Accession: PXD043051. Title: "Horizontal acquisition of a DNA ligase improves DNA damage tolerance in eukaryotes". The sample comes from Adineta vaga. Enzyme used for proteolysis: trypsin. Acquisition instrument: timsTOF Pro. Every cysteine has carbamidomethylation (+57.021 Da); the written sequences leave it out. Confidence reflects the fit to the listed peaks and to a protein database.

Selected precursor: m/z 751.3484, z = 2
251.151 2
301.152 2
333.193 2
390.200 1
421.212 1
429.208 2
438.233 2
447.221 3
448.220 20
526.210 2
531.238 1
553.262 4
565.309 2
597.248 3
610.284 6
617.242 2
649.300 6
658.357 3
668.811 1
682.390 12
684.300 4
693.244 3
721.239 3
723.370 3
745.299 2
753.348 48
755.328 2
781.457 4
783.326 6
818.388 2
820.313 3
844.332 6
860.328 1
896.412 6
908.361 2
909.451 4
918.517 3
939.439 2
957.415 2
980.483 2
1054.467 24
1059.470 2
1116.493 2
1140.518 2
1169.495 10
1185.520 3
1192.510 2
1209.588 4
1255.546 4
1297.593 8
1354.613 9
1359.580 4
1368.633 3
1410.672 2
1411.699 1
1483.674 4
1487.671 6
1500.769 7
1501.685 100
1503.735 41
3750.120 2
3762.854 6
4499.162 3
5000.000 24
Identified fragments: int(GKD) 301.152 | b3 333.193 | y3-NH3 421.212 | y3 438.233 | b4 448.220 | y4 553.262 | int(PLCMD) 617.242 | y10(2+) 649.300 | b6 658.357 | y11-H2O(2+) 668.811 | y5 684.300 | int(PLCMDQ) 745.299 | b7 818.388 | y6 844.332 | y7 957.415 | y8 1054.467 | y9 1169.495 | b10 1192.510 | y10 1297.593 | y11 1354.613 | prec 1501.685
Peptide candidates:
1. FGKDPLCMDQYK - 0.99
Elemental formula: C66H100N16O20S2; Precursor error: +5.4 ppm; Bonds covered: 10 of 11; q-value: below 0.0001; Residues the ladder does not order: Y11-K12